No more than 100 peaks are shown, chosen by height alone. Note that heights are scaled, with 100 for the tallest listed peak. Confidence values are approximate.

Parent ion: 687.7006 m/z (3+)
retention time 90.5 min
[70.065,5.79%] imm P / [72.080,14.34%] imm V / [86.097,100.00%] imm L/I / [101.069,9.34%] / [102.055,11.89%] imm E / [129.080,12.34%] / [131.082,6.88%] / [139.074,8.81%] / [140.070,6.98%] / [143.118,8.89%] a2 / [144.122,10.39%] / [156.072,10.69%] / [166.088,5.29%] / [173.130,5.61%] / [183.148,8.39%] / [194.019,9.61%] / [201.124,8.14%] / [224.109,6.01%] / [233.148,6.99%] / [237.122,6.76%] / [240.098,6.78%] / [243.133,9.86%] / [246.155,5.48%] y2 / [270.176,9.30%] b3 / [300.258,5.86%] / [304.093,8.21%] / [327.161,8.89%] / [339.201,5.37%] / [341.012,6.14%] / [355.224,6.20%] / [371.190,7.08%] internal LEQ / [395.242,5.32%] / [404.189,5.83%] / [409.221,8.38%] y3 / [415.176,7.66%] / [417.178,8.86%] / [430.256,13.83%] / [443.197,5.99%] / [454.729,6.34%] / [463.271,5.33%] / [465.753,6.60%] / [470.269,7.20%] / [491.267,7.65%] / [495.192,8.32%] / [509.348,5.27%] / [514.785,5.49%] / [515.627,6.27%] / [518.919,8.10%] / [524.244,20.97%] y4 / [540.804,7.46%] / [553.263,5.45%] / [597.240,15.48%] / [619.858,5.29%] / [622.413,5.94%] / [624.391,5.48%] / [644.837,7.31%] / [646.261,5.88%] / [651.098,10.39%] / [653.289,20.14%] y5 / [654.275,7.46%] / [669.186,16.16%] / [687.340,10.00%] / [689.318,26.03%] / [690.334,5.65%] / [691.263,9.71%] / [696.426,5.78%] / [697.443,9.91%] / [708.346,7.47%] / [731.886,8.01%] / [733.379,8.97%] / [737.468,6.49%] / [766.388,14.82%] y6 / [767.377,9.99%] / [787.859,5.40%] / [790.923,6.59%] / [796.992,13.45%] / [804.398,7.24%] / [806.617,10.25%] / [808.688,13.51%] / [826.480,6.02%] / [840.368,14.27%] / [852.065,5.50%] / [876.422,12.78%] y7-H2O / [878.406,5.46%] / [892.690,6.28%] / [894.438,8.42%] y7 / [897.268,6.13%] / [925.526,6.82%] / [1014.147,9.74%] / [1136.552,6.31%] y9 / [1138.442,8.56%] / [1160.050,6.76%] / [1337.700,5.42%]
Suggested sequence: AVVNFAPILLEQIEDYAR
Certainty: 90%
Elemental formula: C95H149N23O28; Monoisotopic mass: 2060.0942 Da; Backbone bonds with an ion: 8 of 17; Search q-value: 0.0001; Source protein: Alpha-mannosidosis/Glycoside hydrolase, family 57 (manB, G4SVT2); Location: 55-72; Taxon: Methylotuvimicrobium alcaliphilum; Residues the ladder does not order: A1-V3, N4-L9, L10-E11, A17-R18

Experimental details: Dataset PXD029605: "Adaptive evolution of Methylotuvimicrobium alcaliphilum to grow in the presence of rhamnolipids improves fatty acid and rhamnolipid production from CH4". Taxon: Methylotuvimicrobium alcaliphilum 20Z. Recorded for this sample: material: cells; medium: Pi medium with methane. Proteins were cut into peptides with trypsin. The instrument in this experiment was 6550 iFunnel Q-TOF LC/MS.